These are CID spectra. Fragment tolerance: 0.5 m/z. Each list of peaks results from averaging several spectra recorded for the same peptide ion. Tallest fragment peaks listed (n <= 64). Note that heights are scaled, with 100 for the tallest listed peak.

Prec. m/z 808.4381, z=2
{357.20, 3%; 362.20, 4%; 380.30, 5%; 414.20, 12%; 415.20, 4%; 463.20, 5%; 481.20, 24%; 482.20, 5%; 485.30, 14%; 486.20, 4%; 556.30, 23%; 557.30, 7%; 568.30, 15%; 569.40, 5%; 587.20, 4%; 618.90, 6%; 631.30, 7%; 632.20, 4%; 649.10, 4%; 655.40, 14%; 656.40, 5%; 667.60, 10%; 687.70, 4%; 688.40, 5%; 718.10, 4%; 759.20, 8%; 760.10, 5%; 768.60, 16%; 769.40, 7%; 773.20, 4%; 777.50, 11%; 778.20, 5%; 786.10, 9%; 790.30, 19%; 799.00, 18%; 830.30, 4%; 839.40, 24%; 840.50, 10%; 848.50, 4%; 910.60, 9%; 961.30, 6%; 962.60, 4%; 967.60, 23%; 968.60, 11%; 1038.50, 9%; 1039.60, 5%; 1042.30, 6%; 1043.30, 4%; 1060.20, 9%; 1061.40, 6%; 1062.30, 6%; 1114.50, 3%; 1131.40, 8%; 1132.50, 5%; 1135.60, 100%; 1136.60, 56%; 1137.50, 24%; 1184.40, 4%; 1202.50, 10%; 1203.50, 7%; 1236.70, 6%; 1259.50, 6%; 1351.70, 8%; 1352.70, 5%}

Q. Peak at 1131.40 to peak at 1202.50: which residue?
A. The difference is 71.10, which corresponds to alanine (A), residue mass 71.04.

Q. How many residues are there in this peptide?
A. 17 residues.

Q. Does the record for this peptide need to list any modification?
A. No modifications to list.

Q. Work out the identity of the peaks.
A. y3 357.20; y4 414.20; y5 485.30; y6 556.30; y7 655.40; y8 768.60; y9 839.40; y10 910.60; y11 967.60; y12 1038.50; y13 1135.60; y13++ 568.30; y14 1236.70; y14++ 618.90; y15 1351.70; b3 380.30; b4 481.20; b6 649.10; b8 777.50; b9 848.50; b10 961.30; b12 1131.40; b13 1202.50; b14 1259.50; y15-H2O++ 667.60; b3-H2O 362.20; b4-H2O 463.20; b6-H2O 631.30; b7-H2O 688.40; b8-H2O 759.20; b9-H2O 830.30; y4 isotope 415.20; b4 isotope 482.20; y5 isotope 486.20; y6 isotope 557.30; y7 isotope 656.40; b8-H2O isotope 760.10; y8 isotope 769.40; y9 isotope 840.50; y11 isotope 968.60; y12 isotope 1039.60; b12 isotope 1132.50; y13 isotope 1136.60; b13 isotope 1203.50; y15 isotope 1352.70

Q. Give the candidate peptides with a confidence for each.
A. YTDTPAGAALVAAGPKL
Confidence: 99%

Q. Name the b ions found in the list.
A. b3, b4, b6, b8, b9, b10, b12, b13 and b14.

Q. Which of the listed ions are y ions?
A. y3, y4, y5, y6, y7, y8, y9, y10, y11, y12, y13, y14 and y15.

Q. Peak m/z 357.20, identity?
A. m/z 357.20, ion y3, the last 3 residues (PKL), charge 1+.

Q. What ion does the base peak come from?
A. The peak at m/z 1135.60 is assigned to y13, which represents the last 13 residues (PAGAALVAAGPKL), charge 1+.